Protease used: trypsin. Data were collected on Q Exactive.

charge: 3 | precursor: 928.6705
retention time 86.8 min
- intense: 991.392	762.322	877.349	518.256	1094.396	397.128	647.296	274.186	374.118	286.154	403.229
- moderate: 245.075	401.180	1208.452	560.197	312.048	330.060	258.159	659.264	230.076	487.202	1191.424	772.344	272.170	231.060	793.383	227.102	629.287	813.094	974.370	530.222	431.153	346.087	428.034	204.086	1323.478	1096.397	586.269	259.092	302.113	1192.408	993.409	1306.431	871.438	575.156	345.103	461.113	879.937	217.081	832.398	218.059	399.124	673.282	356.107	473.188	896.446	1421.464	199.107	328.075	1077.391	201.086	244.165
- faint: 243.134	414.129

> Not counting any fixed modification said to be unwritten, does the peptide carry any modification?
No, none to report.

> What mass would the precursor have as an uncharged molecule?
With 1.00728 as the proton mass, (m/z − 1.00728) × 3 = 2782.990 Da.

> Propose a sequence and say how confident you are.
#1 VWDEEINDDDDDDNCNDDEDEVR	99%

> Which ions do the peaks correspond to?
y2	274.186
y3	403.229
y4	518.256
y5	647.296
y6	762.322
y7	877.349
y8	991.392
y9	1094.396
y10	1208.452
y11	1323.478
y20++	1192.408
b2	286.154
b3	401.180
b4	530.222
b5	659.264
b6	772.344
y5-H2O	629.287
y8-NH3	974.370
y10-NH3	1191.424
y11-NH3	1306.431
y12-NH3	1421.464
a2	258.159
int. DE-CO	217.081
int. NC	218.059
int. ND	230.076
int. DD	231.060
int. EI	243.134
int. DE	245.075
int. EE	259.092
int. WD	302.113
int. NDD	345.103
int. DDD	346.087
int. DEE-H2O	356.107
int. DEE	374.118
int. WDE	431.153
int. DDDD	461.113
int. EDEV	473.188
int. DEEI	487.202
int. WDEE	560.197

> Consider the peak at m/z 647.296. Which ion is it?
The peak at m/z 647.296 is y5: the last 5 residues (EDEVR), charge 1+.